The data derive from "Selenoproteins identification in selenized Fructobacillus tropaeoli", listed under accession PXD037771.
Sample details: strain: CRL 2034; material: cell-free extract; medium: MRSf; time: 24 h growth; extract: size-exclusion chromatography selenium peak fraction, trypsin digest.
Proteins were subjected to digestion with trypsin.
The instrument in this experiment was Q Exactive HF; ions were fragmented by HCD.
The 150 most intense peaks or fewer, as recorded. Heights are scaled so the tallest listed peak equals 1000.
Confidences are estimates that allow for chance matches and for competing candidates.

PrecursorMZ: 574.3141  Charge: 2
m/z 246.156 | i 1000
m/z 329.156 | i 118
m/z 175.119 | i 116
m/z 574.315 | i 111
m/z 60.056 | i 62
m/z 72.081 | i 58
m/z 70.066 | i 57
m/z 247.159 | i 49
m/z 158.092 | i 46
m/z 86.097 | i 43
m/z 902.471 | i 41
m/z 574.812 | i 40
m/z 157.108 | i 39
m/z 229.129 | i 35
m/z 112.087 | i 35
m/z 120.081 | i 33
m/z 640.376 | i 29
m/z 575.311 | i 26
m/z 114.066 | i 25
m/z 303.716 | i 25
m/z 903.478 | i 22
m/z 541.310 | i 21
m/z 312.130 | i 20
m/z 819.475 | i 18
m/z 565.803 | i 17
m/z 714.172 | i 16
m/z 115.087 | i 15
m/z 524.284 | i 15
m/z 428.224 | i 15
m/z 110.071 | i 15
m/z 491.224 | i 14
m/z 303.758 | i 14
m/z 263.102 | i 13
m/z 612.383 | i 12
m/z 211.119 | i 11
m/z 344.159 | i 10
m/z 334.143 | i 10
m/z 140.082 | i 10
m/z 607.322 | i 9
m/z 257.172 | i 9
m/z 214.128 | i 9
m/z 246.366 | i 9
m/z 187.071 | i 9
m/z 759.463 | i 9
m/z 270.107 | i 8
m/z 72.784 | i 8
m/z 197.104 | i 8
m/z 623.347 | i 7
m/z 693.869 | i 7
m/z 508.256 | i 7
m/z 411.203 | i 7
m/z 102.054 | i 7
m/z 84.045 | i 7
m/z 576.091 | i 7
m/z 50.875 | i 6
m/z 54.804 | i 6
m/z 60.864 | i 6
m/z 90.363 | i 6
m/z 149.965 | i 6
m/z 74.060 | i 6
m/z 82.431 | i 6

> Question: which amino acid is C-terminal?
The residue is arginine (R).

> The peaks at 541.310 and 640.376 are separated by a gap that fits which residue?
The residue mass of valine (V) is 99.068, which matches the gap of 99.066.

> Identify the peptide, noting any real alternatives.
{"RGDVIVFDAR": "firm"}

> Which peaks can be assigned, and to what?
- 246.156: y2
- 329.156: b3
- 175.119: y1
- 574.315: prec 2+
- 72.081: immonium V
- 247.159: y2 M+1
- 158.092: y1-NH3
- 86.097: immonium L/I
- 902.471: b8
- 574.812: prec 2+ M+1
- 157.108: y1-H2O
- 229.129: y2-NH3
- 112.087: immonium R-NH3
- 120.081: immonium F
- 640.376: b6
- 575.311: prec 2+ M+2
- 903.478: b8 M+1
- 541.310: b5
- 312.130: b3-NH3
- 819.475: y7
- 565.803: prec-NH3 2+
- 524.284: b5-NH3
- 428.224: b4
- 491.224: y4-NH3
- 263.102: int(FD)
- 612.383: a6
- 344.159: y3-NH3
- 607.322: y5
- 214.128: b2
- 187.071: int(DA)
- 197.104: b2-NH3
- 623.347: b6-NH3
- 508.256: y4

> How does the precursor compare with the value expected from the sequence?
The theoretical m/z is 574.3146, which gives an error of -0.8 ppm.

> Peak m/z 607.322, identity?
That peak, m/z 607.322, is y5: the last 5 residues (VFDAR), charge 1+.

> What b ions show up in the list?
b2, b3, b4, b5, b6 and b8.